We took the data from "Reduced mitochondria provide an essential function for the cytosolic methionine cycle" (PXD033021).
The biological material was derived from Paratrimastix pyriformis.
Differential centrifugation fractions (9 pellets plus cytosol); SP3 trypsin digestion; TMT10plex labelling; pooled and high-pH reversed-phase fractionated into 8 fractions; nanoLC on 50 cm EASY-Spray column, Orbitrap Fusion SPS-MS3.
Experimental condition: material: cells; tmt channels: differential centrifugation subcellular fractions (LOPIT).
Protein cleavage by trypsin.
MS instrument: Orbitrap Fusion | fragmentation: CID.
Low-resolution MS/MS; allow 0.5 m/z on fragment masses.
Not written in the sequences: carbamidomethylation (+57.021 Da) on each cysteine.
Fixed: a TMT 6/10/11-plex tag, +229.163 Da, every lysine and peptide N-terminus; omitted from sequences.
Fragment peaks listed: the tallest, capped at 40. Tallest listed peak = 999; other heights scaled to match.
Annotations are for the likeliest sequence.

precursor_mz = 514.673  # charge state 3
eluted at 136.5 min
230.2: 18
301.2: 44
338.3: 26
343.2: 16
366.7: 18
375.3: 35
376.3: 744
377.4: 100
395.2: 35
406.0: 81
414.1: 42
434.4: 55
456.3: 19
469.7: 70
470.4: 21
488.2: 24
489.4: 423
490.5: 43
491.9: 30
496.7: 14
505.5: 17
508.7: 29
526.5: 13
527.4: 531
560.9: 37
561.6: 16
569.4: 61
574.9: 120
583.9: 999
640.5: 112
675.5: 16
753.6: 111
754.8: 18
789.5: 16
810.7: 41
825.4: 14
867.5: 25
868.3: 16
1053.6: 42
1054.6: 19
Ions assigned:
376.3  y1
489.4  y2
338.3  y4 2+
789.5  y6
395.2  y6 2+
343.2  b1
569.4  b3
640.5  b4
753.6  b5
810.7  b6
406.0  b6 2+
867.5  b7
434.4  b7 2+
491.9  b8 2+
1053.6  b9
527.4  b9 2+
583.9  b10 2+
574.9  b10-H2O 2+
508.7  parent-H2O 3+
490.5  y2 iso1
754.8  b5 iso1
1054.6  b9 iso1
Leading candidate: ILIALGGN[+0.9840]AIK
P(correct): 0.98
Share of listed intensity explained: 87%
Source protein: Carbamate kinase (PAPYR_6208, A0ABQ8UFR7)
Protein positions: 3-13
Observed mass: 1540.997 Da